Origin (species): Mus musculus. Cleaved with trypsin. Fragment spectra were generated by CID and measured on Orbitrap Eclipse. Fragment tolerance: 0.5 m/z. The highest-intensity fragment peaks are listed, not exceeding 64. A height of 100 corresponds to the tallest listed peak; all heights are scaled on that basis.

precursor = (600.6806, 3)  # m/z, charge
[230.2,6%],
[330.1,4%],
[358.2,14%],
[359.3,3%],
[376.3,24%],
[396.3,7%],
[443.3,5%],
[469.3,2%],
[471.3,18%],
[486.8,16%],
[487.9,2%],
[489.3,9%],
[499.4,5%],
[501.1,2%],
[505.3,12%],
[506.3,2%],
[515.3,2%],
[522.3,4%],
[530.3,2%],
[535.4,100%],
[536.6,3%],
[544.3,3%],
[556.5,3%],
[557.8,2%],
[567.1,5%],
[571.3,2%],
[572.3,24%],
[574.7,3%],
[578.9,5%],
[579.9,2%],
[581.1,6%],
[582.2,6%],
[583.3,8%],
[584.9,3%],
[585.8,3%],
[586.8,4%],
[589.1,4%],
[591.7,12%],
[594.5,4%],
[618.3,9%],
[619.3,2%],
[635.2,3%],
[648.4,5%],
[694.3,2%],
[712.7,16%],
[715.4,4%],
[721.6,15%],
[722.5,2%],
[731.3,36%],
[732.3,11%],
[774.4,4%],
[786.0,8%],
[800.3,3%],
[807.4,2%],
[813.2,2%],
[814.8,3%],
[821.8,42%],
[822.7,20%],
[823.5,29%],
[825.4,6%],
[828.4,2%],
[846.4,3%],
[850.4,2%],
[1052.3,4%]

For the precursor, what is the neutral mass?
Evaluating 3 × (m/z − 1.00728) gives 1799.020 Da.

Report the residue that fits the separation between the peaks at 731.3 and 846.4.
The match is aspartate (D): gap 115.1, residue mass 115.0.

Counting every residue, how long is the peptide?
A total of 10 residues.

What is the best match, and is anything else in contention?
{"(tmt)-EYIRYDLLEK(tmt)": "99%"}

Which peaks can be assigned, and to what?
{"y1-H2O": 358.2, "y1": 376.3, "y2 or y6^2+": 505.3, "b2": 522.3, "b6^2+": 535.4, "b7^2+": 591.7, "y3": 618.3, "y3 13C": 619.3, "b3": 635.2, "b8^2+": 648.4, "b9^2+ or y9-H2O^2+": 712.7, "y9^2+": 721.6, "y4": 731.3, "y4 13C": 732.3, "b4-NH3": 774.4, "y5": 846.4}

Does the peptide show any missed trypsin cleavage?
Cleavage did not occur after R4; the total is 1.